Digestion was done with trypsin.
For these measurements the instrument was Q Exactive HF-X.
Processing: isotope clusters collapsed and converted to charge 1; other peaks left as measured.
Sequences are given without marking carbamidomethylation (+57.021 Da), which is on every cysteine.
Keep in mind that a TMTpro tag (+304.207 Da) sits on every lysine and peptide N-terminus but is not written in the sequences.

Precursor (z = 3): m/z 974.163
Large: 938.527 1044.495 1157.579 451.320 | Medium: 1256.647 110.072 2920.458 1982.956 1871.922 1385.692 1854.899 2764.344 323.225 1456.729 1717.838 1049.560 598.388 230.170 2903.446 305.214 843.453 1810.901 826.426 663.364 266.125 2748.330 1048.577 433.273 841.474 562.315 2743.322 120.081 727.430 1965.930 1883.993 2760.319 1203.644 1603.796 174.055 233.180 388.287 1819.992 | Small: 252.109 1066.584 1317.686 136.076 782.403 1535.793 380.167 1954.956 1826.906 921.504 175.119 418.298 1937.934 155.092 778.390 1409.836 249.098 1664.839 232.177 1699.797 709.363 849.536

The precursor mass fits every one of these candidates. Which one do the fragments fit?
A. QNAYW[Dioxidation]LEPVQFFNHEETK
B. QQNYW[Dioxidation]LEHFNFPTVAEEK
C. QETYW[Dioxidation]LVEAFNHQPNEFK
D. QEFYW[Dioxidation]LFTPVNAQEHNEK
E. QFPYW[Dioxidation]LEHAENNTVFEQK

C
For the b and y ions, the match counts are 2 for A, 2 for B, 23 for C, 6 for D and 2 for E.

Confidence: 90%
Peak annotations:
  110.072 immonium H
  120.081 immonium F
  136.076 immonium Y
  252.109 int(NH)
  266.125 int(HQ)
  305.214 intact tag
  380.167 int(NHQ)
  433.273 b1+
  451.320 y1+
  562.315 b2+
  598.388 y2+
  663.364 b3+
  727.430 y3+
  826.426 b4+
  841.474 y4+
  921.504 y5-NH3+
  938.527 y5+
  1044.495 b5+
  1048.577 y6-H2O+
  1049.560 y6-NH3+
  1066.584 y6+
  1157.579 b6+
  1203.644 y7+
  1256.647 b7+
  1317.686 y8+
  1385.692 b8+
  1456.729 b9+
  1535.793 y10+
  1603.796 b10+
  1664.839 y11+
  1717.838 b11+
  1826.906 a12+
  1854.899 b12+
  1954.956 a13+
  1965.930 b13-NH3+
  1982.956 b13+
  2920.458 precursor+